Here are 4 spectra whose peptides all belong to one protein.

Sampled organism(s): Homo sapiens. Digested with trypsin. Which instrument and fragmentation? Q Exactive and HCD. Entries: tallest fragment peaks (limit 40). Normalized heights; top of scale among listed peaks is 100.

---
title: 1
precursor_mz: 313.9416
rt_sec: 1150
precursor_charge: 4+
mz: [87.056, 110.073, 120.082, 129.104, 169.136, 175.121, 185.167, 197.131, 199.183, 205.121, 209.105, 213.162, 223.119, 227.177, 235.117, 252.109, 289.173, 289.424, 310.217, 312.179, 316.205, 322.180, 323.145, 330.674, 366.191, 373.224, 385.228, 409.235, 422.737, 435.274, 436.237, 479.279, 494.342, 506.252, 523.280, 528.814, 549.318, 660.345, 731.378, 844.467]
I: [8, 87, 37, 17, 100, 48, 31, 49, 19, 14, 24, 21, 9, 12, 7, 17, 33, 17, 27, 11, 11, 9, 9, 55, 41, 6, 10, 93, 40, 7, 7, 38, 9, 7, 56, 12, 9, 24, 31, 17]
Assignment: VPVLLAHNPHR
Chance of being right: 99%
Fragment assignments: 169.136 [a2]; 409.235 [y3]; 110.073 [immonium H]; 523.280 [y4]; 330.674 [y5^2]; 197.131 [b2]; 175.121 [y1]; 366.191 [y6^2]; 422.737 [y7^2]; 479.279 [y8^2]; 289.173 [y10^4]; 731.378 [y6]; 185.167 [int. VL-28]; 310.217 [int. PVL]; 660.345 [y5]; 209.105 [int. AH]; 213.162 [int. VL]; 199.183 [int. LL-28]; 289.424 [y10^4 isotope]; 844.467 [y7]; 205.121 [y3^2]; 528.814 [y9^2]; 227.177 [int. LL]; 312.179 [y2]; 385.228 [y10^3]; 494.342 [int. PVLLA]; 87.056 [immonium N]; 506.252 [y4-17]; 435.274 [int. LLAH]; 436.237 [int. LAHN]

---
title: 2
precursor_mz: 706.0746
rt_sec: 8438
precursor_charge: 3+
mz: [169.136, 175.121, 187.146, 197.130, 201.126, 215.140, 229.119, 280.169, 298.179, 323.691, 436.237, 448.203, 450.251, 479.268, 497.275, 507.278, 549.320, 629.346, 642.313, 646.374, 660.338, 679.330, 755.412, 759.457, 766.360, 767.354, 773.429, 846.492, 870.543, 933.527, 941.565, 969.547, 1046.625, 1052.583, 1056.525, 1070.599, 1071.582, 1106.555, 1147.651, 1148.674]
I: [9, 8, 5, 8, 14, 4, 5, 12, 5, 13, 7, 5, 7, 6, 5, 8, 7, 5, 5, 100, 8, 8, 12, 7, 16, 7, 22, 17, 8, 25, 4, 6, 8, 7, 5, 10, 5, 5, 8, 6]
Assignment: GPQTLYLPVTLSSIPVFQR
Chance of being right: 99%
Fragment assignments: 646.374 [y5]; 933.527 [y8]; 773.429 [b7]; 846.492 [y7]; 201.126 [int. VT]; 323.691 [y5^2]; 280.169 [int. PVT-18]; 755.412 [b7-18]; 1070.599 [b10]; 169.136 [int. PV-28]; 197.130 [int. PV]; 660.338 [b6]; 175.121 [y1]; 1147.651 [y10]; 1046.625 [y9]; 759.457 [y6]; 1052.583 [b10-18]; 450.251 [y3]; 549.320 [y4]; 479.268 [b5-18]; 969.547 [b9]; 298.179 [int. PVT]; 629.346 [y5-17]; 187.146 [int. TL-28]; 497.275 [b5]; 215.140 [int. TL]

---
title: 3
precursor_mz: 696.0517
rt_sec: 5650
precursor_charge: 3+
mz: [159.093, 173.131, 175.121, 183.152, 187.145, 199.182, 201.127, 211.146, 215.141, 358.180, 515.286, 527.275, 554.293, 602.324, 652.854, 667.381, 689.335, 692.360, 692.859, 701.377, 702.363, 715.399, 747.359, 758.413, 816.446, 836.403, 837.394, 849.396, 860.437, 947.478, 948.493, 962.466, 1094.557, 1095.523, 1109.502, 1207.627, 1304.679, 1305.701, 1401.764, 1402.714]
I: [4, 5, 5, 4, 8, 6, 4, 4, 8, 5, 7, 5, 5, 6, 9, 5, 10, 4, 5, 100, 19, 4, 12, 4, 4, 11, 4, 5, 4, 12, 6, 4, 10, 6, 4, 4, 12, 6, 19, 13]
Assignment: LTGTQALPPLFSLGYHQSR
Chance of being right: 99%
Fragment assignments: 701.377 [y12^2]; 1401.764 [y12]; 747.359 [y6]; 947.478 [y8]; 1304.679 [y11]; 1094.557 [y9]; 652.854 [y11^2]; 187.145 [a2]; 215.141 [b2]; 667.381 [b7-18]; 554.293 [b6-18]; 175.121 [y1]; 173.131 [int. SL-28]; 692.859 [y12-17^2]; 527.275 [y4]; 860.437 [y7]; 211.146 [int. LP]; 183.152 [int. LP-28]; 1207.627 [y10]; 201.127 [int. SL]; 692.360 [y12-18^2]

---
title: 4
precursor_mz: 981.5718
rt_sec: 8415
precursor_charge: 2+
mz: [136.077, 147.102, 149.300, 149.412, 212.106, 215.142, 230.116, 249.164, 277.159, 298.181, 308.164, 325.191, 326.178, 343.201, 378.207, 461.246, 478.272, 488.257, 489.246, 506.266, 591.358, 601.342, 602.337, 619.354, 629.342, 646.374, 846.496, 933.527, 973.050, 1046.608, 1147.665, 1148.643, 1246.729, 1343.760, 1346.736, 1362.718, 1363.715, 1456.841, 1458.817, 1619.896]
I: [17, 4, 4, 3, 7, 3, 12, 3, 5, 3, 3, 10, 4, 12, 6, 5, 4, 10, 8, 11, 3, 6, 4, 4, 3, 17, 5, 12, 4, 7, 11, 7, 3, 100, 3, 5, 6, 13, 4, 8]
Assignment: QTLYLPVTLSSIPVFQR
Chance of being right: 99%
Fragment assignments: 136.077 [immonium Y]; 646.374 [y5]; 343.201 [b3]; 230.116 [b2]; 933.527 [y8]; 506.266 [b4]; 1147.665 [y10]; 488.257 [b4-18]; 325.191 [b3-18]; 489.246 [b4-17]; 212.106 [b2-18]; 1046.608 [y9]; 601.342 [b5-18]; 378.207 [int. TLY]; 277.159 [int. LY]; 846.496 [y7]; 326.178 [b3-17]; 973.050 [p-17^2]; 619.354 [b5]; 478.272 [a4]; 215.142 [int. TL]; 591.358 [a5]; 1246.729 [y11]; 298.181 [int. PVT]; 629.342 [y5-17]; 249.164 [int. LY-28]

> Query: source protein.
Neutral alpha-glucosidase AB (GANAB, Q14697).

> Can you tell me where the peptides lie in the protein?
VPVLLAHNPHR (299-309), LTGTQALPPLFSLGYHQSR (382-400), GPQTLYLPVTLSSIPVFQR (787-805), QTLYLPVTLSSIPVFQR (789-805).

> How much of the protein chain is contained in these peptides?
49 out of 944 residues (5%).